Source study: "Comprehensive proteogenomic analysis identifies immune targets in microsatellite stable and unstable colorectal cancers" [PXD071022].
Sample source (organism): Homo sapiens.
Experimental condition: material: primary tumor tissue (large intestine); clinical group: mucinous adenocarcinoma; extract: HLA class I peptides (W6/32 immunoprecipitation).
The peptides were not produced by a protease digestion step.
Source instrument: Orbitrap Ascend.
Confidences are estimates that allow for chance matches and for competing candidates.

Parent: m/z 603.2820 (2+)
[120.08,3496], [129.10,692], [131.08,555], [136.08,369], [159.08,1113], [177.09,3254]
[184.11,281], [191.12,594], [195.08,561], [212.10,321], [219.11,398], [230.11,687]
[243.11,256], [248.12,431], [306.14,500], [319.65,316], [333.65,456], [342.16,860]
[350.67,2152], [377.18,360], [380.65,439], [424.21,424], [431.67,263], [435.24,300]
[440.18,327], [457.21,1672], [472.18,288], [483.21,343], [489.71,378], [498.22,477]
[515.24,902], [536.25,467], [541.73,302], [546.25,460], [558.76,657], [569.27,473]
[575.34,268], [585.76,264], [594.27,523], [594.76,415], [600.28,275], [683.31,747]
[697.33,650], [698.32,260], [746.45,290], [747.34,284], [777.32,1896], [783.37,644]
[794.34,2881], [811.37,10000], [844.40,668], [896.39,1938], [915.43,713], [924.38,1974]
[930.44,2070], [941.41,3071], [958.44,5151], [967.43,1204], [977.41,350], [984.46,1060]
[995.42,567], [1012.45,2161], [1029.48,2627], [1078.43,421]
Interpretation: NPKDNNQFASA - 99%
Modified residues: none; Calculated mass: 1204.5473 Da; Precursor mass error: +1.8 ppm; Intensity explained: 68%; Cleavages seen: 8 of 10; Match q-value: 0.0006; Protein's organism: Homo sapiens; Order taken from the database: K3-N5
Peak identities: {"immonium F": 120.08, "y2-H2O": 159.08, "y2": 177.09, "a2": 184.11, "int. FA-CO": 191.12, "b2-NH3": 195.08, "b2": 212.10, "int. FA": 219.11, "y3-H2O": 230.11, "int. NQ": 243.11, "y3": 248.12, "int. FAS": 306.14, "b6-NH3++": 333.65, "b6++": 342.16, "y4-H2O": 377.18, "int. DNNQ": 472.18, "b9++": 515.24, "y10++": 546.25, "b10++": 558.76, "b5": 569.27, "precursor-H2O++": 594.27, "precursor-NH3++": 594.76, "b6": 683.31, "int. PKDNNQ": 697.33, "a7": 783.37, "b7-NH3": 794.34, "b7": 811.37, "a8": 930.44, "b8-NH3": 941.41, "b8": 958.44, "b9-NH3": 1012.45, "b9": 1029.48}